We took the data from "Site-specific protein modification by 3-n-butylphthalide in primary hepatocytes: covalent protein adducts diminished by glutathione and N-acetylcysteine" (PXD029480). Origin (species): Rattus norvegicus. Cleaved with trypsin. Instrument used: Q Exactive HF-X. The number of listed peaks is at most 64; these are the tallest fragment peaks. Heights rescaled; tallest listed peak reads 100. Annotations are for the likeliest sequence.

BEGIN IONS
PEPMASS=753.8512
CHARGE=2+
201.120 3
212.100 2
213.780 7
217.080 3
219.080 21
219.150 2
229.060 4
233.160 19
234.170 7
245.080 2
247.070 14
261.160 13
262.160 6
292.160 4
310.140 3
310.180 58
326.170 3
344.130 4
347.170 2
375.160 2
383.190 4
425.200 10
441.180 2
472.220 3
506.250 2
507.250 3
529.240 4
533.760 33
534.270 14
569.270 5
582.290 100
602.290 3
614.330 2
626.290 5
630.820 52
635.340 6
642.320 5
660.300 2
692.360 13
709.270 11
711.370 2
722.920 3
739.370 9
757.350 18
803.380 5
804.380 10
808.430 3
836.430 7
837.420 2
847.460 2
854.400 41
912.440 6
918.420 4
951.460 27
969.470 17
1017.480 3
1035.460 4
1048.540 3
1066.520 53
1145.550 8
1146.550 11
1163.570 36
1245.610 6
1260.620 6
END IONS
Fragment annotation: y11++ (582.29) | y2 (310.18) | y10 (1066.52) | y12++ (630.82) | y11 (1163.57) | y10++ (533.76) | y9-H2O (951.46) | a2 (219.08) | y9 (969.47) | b2 (247.07) | y6 (692.36) | y11-NH3 (1146.55) | y3 (425.20) | y11-H2O (1145.55) | y5 (635.34) | y12 (1260.62) | y8 (912.44) | int. PPPGGY (569.27) | int. PPGGYG (529.24) | int. GPID (383.19) | b3 (344.13) | b2-H2O (229.06) | int. PPGGY (472.22) | int. PID (326.17) | y7-H2O (837.42) | b4 (441.18)
Likeliest peptide: DMPPPGGYGPIDYK
Confidence: 99%
Modifications: none
Molecular formula: C69H99N15O21S
Monoisotopic mass: 1505.6861 Da
Precursor mass error: +1.2 ppm
Intensity explained: 67%